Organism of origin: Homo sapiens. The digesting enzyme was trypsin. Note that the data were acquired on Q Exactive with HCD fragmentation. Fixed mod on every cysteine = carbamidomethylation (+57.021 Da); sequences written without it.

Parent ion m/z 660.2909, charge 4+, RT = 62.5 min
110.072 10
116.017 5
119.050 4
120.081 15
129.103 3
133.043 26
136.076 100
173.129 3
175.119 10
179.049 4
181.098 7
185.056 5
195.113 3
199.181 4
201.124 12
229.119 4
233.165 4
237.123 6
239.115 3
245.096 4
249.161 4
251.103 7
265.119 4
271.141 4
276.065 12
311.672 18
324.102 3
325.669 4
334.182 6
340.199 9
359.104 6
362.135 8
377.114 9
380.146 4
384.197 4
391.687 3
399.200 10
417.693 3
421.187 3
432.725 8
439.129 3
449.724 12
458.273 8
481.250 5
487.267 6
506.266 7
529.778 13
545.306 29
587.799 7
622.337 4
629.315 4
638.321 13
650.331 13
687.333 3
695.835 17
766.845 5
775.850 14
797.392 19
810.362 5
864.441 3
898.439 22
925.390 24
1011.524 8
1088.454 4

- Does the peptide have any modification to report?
  Yes, the peptide bears a diglycine remnant of ubiquitin on K2.

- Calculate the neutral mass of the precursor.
  By the relation M = (m/z − 1.00728) × 4, M is 2637.134 Da.

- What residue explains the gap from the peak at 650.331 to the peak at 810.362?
  Between the peaks lies a gap of 160.031, matching cysteine (C) with carbamidomethylation, for which the residue mass is 160.031.

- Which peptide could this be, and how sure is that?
  1. PK(gg)FYCDYCDTYLTHDSPSVR (99%)

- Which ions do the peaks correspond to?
  Imm-Y = 136.076 | y5 = 545.306 | Imm-C(cam) = 133.043 | b6 = 925.390 | y8 = 898.439 | y7 = 797.392 | y12(2+) = 695.835 | Imm-F = 120.081 | y13(2+) = 775.850 | b4 = 650.331 | y11(2+) = 638.321 | internal-CD = 276.065 | y8(2+) = 449.724 | y1 = 175.119 | y7(2+) = 399.200 | Imm-H = 110.072 | b2 = 340.199 | internal-CDT = 377.114 | y4 = 458.273 | y9 = 1011.524 | internal-DTY-H2O = 362.135 | y10(2+) = 587.799 | y9(2+) = 506.266 | b3 = 487.267 | internal-TY-CO = 237.123 | internal-CDT-H2O = 359.104 | y13-H2O(2+) = 766.845 | b5 = 810.362 | b7 = 1088.454 | internal-TY = 265.119 | internal-DTY = 380.146 | y11-H2O(2+) = 629.315 | b4(2+) = 325.669 | a4 = 622.337 | internal-TH = 239.115 | internal-YCD = 439.129 | internal-YC = 324.102

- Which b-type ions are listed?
  b2, b3, b4, b5, b6 and b7.

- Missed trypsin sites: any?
  No, none.